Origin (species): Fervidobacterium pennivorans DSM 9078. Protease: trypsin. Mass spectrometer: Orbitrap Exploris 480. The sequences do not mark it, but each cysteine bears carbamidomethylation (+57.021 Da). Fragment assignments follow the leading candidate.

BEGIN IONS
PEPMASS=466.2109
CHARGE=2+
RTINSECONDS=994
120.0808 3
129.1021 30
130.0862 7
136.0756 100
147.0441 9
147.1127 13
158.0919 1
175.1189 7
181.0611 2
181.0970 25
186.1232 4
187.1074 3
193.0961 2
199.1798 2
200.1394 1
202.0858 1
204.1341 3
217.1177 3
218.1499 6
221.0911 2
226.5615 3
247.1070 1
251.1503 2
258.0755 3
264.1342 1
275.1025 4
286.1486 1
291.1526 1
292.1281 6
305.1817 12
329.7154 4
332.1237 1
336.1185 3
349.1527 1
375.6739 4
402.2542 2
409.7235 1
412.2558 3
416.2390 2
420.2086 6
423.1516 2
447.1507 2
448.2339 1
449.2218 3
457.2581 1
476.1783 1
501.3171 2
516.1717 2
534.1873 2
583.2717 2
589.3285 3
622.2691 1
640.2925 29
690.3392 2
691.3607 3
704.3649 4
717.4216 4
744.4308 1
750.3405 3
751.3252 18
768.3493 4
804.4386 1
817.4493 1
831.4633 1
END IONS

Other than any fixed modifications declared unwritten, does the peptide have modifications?
Nope.

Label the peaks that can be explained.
{"y1+ +K": 147.1127, "y2+ +A": 218.1499, "y3+ +S": 305.1817, "y4+ +D": 420.2086, "y5+ +Y": 583.2717, "y6+ +G": 640.2925, "y7+ +Q": 768.3493, "b2+ +YQ": 292.1281, "b3+ +G": 349.1527, "y1-H2O+": 129.1021, "y1-NH3+": 130.0862, "y2-H2O+": 200.1394, "y7-H2O+": 750.3405, "y7-NH3+": 751.3252, "y7-H2O++": 375.6739, "b2-NH3+": 275.1025, "b3-NH3+": 332.1237, "a2+": 264.1342, "int. GY-CO": 193.0961, "int. GY": 221.0911, "int. GYD": 336.1185, "int. GYDS": 423.1516, "immonium Y": 136.0756}

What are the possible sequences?
YQGYDSAK (prob. 99%)